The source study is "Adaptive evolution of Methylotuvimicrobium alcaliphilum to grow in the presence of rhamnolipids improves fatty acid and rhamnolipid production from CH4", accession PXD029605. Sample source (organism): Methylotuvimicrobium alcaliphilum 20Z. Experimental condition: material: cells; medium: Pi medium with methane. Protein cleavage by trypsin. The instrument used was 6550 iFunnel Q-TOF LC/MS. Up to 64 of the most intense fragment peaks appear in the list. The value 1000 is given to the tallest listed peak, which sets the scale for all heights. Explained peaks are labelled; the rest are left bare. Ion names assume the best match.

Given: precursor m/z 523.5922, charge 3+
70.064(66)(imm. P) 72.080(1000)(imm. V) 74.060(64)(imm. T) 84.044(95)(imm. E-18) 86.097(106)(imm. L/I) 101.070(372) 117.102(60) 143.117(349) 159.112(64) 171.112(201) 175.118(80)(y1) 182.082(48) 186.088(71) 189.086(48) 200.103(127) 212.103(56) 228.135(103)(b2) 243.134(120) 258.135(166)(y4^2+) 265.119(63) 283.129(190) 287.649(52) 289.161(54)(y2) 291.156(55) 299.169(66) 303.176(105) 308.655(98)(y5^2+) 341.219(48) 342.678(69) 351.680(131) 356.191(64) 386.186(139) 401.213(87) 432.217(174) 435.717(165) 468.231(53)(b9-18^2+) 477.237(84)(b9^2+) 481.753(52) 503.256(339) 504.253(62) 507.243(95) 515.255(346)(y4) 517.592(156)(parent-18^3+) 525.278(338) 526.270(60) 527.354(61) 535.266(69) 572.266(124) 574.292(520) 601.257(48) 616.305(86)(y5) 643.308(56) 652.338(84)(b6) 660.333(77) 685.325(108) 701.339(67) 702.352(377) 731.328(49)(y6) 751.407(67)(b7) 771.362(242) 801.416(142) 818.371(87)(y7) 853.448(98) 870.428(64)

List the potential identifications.
INHTVSVSDTPENR (confidence 99%)